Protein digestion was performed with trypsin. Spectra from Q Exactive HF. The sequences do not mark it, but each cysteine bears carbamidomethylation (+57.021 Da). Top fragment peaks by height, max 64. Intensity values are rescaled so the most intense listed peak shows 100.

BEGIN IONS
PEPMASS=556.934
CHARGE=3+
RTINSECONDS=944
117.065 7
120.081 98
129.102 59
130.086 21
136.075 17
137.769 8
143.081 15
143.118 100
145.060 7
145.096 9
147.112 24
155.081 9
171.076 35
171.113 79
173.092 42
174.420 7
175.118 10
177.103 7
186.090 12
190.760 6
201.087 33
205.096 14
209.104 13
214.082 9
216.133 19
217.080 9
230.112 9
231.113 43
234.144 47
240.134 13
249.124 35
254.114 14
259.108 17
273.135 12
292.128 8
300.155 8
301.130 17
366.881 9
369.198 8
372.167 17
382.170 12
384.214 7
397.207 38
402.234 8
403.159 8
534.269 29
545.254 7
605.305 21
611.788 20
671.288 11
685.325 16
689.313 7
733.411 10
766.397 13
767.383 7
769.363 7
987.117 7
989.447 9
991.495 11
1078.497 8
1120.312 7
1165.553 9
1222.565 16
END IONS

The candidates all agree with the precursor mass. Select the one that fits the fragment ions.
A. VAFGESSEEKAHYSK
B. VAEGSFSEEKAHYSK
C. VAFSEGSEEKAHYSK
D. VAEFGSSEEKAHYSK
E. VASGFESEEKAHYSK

D = VAEFGSSEEKAHYSK. Totals of matched b and y ions: 10 for A, 11 for B, 9 for C, 14 for D and 9 for E.

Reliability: near certain, 99%
Ion assignments: a2 (143.118), F immonium (120.081), b2 (171.113), y1-H2O (129.102), y2 (234.144), int(AE-CO) (173.092), y3 (397.207), int(AE) (201.087), y4 (534.269), y1 (147.112), y5 (605.305), y1-NH3 (130.086), y11 2+ (611.788), y2-H2O (216.133), int(AHY) (372.167), Y immonium (136.075), int(HY) (301.130), y11 (1222.565), y12 2+ (685.325), int(FG) (205.096), int(AH) (209.104), int(HY-CO) (273.135), y8 (991.495), y6 (733.411), int(SE) (217.080), y10 (1165.553), int(FGS) (292.128), b3 (300.155), y9 (1078.497), int(GS-CO) (117.065), int(GS) (145.060), int(FG-CO) (177.103)